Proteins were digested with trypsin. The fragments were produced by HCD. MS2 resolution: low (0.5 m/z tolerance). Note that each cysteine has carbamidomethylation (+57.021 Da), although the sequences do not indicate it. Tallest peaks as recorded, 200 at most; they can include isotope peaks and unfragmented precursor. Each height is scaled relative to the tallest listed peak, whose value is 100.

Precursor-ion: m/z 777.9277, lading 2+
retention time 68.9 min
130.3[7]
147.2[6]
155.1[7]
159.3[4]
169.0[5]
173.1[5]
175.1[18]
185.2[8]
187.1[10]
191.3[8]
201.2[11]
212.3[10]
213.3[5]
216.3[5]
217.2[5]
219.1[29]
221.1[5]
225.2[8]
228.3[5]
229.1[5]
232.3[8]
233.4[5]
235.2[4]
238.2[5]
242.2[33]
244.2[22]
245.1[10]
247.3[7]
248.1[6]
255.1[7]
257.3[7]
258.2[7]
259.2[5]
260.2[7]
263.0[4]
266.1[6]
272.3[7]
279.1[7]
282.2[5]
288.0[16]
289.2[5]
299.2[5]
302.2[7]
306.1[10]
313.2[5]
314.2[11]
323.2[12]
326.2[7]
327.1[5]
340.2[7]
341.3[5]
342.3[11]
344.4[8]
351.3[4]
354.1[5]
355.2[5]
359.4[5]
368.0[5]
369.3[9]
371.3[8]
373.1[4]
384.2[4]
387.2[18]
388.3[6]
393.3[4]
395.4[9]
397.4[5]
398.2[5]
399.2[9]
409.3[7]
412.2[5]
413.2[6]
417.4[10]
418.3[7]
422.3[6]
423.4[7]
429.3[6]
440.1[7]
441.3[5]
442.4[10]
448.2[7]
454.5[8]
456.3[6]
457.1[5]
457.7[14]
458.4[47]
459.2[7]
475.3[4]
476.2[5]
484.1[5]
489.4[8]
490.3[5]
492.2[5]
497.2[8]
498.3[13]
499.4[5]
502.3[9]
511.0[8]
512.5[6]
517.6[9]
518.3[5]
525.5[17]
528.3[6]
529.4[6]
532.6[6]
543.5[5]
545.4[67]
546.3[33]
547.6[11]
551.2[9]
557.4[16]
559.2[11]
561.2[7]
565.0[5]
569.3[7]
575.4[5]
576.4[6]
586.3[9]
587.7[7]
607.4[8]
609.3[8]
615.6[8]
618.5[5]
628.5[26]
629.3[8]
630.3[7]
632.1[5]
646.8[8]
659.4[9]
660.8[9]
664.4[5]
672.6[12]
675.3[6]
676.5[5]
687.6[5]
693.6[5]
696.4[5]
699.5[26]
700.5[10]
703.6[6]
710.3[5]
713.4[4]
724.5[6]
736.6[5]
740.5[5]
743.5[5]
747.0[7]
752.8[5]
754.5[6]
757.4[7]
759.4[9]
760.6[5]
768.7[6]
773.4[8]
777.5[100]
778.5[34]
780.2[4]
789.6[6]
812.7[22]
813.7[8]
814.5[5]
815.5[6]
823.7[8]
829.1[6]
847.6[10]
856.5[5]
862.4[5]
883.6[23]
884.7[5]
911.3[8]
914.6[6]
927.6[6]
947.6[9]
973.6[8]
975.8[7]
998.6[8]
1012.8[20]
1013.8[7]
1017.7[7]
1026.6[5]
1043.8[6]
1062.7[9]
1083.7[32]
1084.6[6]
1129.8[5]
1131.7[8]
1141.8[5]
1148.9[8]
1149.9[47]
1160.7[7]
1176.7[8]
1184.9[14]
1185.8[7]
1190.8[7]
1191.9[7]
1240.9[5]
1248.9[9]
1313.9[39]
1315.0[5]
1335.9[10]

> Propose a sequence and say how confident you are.
IQETAEALAAVPSVR
Assignment confidence: 99%

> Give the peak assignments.
y1 at 175.1 | y4 at 458.4 | y5 at 557.4 | y6 at 628.5 | y7 at 699.5 | y8 at 812.7 | y9 at 883.6 | y10 at 1012.8 | y11 at 1083.7 | y12 at 1184.9 | y13 at 1313.9 | b2 at 242.2 | b3 at 371.3 | b5 at 543.5 | b6 at 672.6 | b7 at 743.5 | b8 at 856.5 | b9 at 927.6 | b10 at 998.6 | y2-NH3 at 257.3 | b2-NH3 at 225.2 | y4 iso1 at 459.2 | y6 iso1 at 629.3 | y7 iso1 at 700.5 | y8 iso1 at 813.7 | y9 iso1 at 884.7 | y10 iso1 at 1013.8 | y11 iso1 at 1084.6 | y12 iso1 at 1185.8 | y13 iso1 at 1315.0